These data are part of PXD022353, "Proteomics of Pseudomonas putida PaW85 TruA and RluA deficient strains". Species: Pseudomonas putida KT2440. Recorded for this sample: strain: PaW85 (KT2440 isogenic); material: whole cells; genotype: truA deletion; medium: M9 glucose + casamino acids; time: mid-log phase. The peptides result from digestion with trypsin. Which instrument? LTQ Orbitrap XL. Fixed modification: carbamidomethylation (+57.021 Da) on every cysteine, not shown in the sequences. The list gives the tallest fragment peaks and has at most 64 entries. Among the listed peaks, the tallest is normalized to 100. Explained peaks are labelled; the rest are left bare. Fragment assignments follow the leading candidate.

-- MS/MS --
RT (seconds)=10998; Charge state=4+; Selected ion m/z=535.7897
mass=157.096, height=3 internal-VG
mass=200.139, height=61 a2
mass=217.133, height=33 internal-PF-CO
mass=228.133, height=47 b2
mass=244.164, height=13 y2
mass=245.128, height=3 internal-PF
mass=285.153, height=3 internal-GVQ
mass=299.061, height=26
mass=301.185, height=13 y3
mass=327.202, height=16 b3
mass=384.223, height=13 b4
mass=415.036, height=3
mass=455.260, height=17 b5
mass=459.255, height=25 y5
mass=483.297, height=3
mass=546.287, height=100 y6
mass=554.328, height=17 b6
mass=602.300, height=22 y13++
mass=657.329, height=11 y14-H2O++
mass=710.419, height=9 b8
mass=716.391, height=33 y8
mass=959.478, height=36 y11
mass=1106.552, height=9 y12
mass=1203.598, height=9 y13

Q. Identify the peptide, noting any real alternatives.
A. NIVGAVVGVQPFGGEGLSGTGPK
Posterior probability: 0.99
Also possible: none

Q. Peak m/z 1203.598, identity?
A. For m/z 1203.598, the assignment is y13: the last 13 residues (PFGGEGLSGTGPK), charge 1+.